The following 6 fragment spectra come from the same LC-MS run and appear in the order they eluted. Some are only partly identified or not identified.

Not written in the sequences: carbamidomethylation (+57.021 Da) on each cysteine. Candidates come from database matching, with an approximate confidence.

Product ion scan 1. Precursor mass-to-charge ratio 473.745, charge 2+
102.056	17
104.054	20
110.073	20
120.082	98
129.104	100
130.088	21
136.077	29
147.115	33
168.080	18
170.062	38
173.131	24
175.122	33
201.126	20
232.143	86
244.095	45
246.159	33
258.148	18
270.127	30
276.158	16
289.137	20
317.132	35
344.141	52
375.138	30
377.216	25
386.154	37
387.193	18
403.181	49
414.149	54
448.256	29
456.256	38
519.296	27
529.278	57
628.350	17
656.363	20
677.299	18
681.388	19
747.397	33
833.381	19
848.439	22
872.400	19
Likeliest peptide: IGVM[Oxidation]YYGK
Confidence: 90%
Chemical formula: C44H67N9O12S | Matched intensity: 18% | Bond coverage: 3 of 7
Ions assigned: 104.054: immonium M, 129.104: y1-18, 130.088: y1-17, 136.077: immonium Y, 147.115: y1, 677.299: y5, 833.381: y7

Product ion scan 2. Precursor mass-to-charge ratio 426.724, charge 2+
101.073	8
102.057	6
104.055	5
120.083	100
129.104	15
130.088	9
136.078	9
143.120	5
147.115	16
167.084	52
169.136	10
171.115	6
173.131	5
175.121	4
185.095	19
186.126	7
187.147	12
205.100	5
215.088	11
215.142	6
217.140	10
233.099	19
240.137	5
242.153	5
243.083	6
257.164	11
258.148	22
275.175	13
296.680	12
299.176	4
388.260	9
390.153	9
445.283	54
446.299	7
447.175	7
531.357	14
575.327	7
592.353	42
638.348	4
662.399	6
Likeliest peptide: EMFGLQK
Confidence: 99%
Chemical formula: C38H61N9O11S | Matched intensity: 69% | Bond coverage: 5 of 6 | Species: Carnobacterium divergens
Ions assigned: 101.073: immonium Q, 102.057: a1, 104.055: immonium M, 120.083: immonium F, 129.104: y1-18, 130.088: y1-17, 143.120: internal GL-28, 147.115: y1, 171.115: internal GL, 205.100: internal FG, 233.099: a2, 242.153: internal LQ, 243.083: b2-18, 257.164: y2-18, 258.148: y2-17, 275.175: y2, 296.680: y5^2, 299.176: internal GLQ, 388.260: y3, 390.153: b3-18, 445.283: y4, 447.175: b4-18, 575.327: y5-17, 592.353: y5

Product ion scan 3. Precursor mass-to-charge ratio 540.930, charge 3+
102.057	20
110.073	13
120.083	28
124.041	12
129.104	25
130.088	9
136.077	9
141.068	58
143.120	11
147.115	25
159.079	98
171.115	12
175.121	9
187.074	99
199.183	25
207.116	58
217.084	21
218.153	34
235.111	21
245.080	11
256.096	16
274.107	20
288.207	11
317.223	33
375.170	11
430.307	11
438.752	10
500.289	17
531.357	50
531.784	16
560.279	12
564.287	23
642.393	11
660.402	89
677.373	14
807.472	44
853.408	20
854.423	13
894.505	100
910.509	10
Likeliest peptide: DENDDKNIIM[Oxidation]EIR
Confidence: 90%
Chemical formula: C65H109N19O27S | Matched intensity: 11% | Bond coverage: 5 of 12
Ions assigned: 102.057: immonium E, 175.121: y1, 217.084: a2, 245.080: b2, 288.207: y2, 500.289: y4-64, 564.287: y4, 677.373: y5
Likely co-fragmented peptide: GESFETIVAK (2+, m/z 540.79): 147.115: y1, 187.074: b2, 218.153: y2, 274.107: b3, 317.223: y3, 430.307: y4, 531.357: y5, 660.402: y6, 807.472: y7, 894.505: y8

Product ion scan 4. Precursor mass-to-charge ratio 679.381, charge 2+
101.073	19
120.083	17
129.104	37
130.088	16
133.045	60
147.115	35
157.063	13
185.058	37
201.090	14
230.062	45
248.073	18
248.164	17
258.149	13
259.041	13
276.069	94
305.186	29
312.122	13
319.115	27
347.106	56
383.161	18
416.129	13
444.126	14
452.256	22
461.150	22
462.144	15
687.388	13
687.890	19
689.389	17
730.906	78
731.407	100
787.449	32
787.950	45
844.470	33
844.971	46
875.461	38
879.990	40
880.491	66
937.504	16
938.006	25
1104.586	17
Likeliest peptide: GLQQADVSIIGEK
Confidence: 60%
Ions assigned: 130.088: y1-17, 147.115: y1, 258.149: y2-18

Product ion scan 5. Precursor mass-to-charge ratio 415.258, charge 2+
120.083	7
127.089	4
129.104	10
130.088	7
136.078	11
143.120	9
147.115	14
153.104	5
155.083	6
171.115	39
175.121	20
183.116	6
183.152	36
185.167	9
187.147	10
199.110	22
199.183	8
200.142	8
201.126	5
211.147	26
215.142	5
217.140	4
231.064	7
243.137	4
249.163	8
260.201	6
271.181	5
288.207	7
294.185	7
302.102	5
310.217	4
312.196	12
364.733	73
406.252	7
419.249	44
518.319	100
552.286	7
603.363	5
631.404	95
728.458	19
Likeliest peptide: TPLVMIR
Confidence: 99%
Chemical formula: C37H68N10O9S | Matched intensity: 75% | Bond coverage: 6 of 6
Ions assigned: 171.115: a2, 175.121: y1, 183.152: internal PL-28, 199.110: b2, 211.147: internal PL, 271.181: y2-17, 288.207: y2, 294.185: b3-18, 310.217: internal PLV, 312.196: b3, 364.733: y6^2, 406.252: precursor-18^2, 419.249: y3, 518.319: y4, 631.404: y5, 728.458: y6

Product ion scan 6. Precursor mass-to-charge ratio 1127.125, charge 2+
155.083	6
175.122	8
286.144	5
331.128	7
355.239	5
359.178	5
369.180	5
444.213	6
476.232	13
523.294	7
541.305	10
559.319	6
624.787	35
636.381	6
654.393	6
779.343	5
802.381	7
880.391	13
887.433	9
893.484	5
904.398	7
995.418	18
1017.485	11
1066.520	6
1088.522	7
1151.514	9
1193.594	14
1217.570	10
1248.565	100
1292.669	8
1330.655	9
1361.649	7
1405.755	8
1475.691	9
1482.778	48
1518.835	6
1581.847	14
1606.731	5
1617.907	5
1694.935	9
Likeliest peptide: TTTVGVIVPDVTNLYFSSLAR
Confidence: 60%
Ions assigned: 175.122: y1, 286.144: b3-18, 541.305: b6-18, 559.319: b6, 654.393: b7-18, 1482.778: y13, 1581.847: y14, 1694.935: y15

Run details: Proteolysis was carried out with trypsin. These are HCD spectra acquired on Q Exactive HF-X.